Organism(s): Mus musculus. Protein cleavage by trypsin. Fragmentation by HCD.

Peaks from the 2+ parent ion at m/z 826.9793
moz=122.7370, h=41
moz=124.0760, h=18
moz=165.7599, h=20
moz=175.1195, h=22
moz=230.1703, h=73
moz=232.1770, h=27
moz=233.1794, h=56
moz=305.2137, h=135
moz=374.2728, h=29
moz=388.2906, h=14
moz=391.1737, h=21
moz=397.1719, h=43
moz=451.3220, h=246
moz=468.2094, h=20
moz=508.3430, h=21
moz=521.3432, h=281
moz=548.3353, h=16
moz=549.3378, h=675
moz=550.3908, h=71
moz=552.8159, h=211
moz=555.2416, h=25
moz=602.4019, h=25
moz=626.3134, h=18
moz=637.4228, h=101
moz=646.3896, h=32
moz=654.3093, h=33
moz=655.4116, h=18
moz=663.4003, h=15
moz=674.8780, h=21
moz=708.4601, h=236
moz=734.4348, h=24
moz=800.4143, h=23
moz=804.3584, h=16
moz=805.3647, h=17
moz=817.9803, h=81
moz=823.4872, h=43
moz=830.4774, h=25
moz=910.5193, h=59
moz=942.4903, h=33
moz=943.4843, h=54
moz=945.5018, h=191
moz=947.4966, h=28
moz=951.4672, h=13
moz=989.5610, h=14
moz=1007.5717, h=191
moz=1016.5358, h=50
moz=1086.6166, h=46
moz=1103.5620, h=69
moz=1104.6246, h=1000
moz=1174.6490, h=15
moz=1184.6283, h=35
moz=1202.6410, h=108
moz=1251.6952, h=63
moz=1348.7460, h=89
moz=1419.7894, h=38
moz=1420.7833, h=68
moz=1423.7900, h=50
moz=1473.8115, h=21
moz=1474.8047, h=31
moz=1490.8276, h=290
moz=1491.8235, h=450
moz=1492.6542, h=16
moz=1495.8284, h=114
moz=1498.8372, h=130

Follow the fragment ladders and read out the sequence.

From precursor m/z 826.9793 and charge 2+, the neutral mass comes to 1651.944 Da.

y ladder from the C-terminus, baseline water + proton = 19.018:
y1 451.3220: +432.3042 = K(+304.21)
y2 550.3908: +99.0688 = V
y3 637.4228: +87.0320 = S
y4 708.4601: +71.0373 = A
y5 823.4872: +115.0271 = D
y6 910.5193: +87.0321 = S
y7 1007.5717: +97.0524 = P
y8 1104.6246: +97.0529 = P
y9 1251.6952: +147.0706 = F
Mass difference, last y ion to MH+: 401.26 = P with the terminal +304.21

For the b series, read from the N-terminus and start from a proton (1.007):
b2 549.3378: +548.3305 = possibly F + P, or L/I + M, after taking off the terminal +304.21 (order not shown)
b3 646.3896: +97.0518 = P
b5 830.4774: +184.0878 = possibly P + S (order not shown)
b6 945.5018: +115.0244 = D
b7 1016.5358: +71.0340 = A
b9 1202.6410: +186.1052 = possibly S + V (order not shown)
From the final b ion to the whole peptide (MH+ minus water): 432.30 = K(+304.21)

The matching peptide is [TMTpro]-PFPPSDASVK[TMTpro]; 1651.943 Da is its calculated mass.

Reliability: almost certain
Matched peaks: whole tag (305.2137), a1 (374.2728), internal PPSD (397.1719), y1 (451.3220), internal PPSDA (468.2094), a2 (521.3432), b2 (549.3378), y2 (550.3908), y8^2+ (552.8159), internal PPSDAS (555.2416), y3 (637.4228), b3 (646.3896), y4 (708.4601), precursor-H2O^2+ (817.9803), y5 (823.4872), b5 (830.4774), y6 (910.5193), b6 (945.5018), y7-H2O (989.5610), y7 (1007.5717), b7 (1016.5358), y8-H2O (1086.6166), y8 (1104.6246), a9 (1174.6490), b9-H2O (1184.6283), b9 (1202.6410), y9 (1251.6952)